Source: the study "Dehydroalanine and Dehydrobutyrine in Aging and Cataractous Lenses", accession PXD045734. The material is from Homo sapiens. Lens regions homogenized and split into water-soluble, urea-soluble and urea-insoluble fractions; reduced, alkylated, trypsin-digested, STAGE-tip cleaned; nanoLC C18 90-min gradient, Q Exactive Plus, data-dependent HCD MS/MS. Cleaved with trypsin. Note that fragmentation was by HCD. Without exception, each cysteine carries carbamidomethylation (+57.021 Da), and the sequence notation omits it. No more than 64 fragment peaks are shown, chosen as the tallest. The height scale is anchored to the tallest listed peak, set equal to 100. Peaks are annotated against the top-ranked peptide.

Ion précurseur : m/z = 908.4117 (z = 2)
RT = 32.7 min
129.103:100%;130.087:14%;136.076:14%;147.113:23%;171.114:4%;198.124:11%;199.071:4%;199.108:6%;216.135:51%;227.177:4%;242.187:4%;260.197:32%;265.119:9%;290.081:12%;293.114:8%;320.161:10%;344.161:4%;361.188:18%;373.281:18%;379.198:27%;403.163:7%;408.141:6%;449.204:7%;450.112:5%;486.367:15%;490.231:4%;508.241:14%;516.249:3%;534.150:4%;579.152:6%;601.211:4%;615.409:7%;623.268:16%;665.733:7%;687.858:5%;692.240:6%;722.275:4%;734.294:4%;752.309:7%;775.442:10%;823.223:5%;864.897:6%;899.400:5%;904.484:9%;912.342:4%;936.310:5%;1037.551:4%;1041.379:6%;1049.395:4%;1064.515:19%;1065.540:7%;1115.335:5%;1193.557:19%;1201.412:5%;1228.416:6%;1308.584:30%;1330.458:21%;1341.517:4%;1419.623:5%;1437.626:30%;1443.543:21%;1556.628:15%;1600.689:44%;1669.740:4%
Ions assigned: 129.103 = y1-H2O; 130.087 = y1-NH3; 136.076 = imm Y; 147.113 = y1; 198.124 = b2-H2O; 199.108 = b2-NH3; 216.135 = b2; 227.177 = int(LL); 242.187 = y2-H2O; 260.197 = y2; 265.119 = int(YE-CO); 290.081 = int(EC); 293.114 = int(YE); 361.188 = b3-H2O; 373.281 = y3; 379.198 = b3; 403.163 = int(CQ(+0.98)L); 408.141 = int(YEN(+0.98)); 450.112 = int(CEC); 486.367 = y4; 490.231 = b4-H2O; 508.241 = b4; 516.249 = int(CQ(+0.98)LL); 534.150 = int(EN(+0.98)EC); 579.152 = int(ECEC); 601.211 = b9++; 615.409 = y5; 623.268 = b5; 665.733 = b10++; 722.275 = b11++; 734.294 = b6-H2O; 752.309 = b6; 775.442 = y6; 864.897 = y13++; 899.400 = precursor-H2O++; 904.484 = y7; 912.342 = b7; 1041.379 = b8; 1064.515 = y8; 1193.557 = y9; 1201.412 = b9; 1308.584 = y10; 1330.458 = b10; 1419.623 = y11-H2O; 1437.626 = y11; 1443.543 = b11; 1556.628 = b12; 1600.689 = y12
Suggested sequence: SKYEN(+0.98)ECECQ(+0.98)LLLK [high]
PTMs: deamidation on N5 and deamidation on Q10
Theoretical neutral mass: 1814.8067 Da
Source protein: Filensin (BFSP1, Q12934)
Protein positions: 125-138
Order taken from the database: none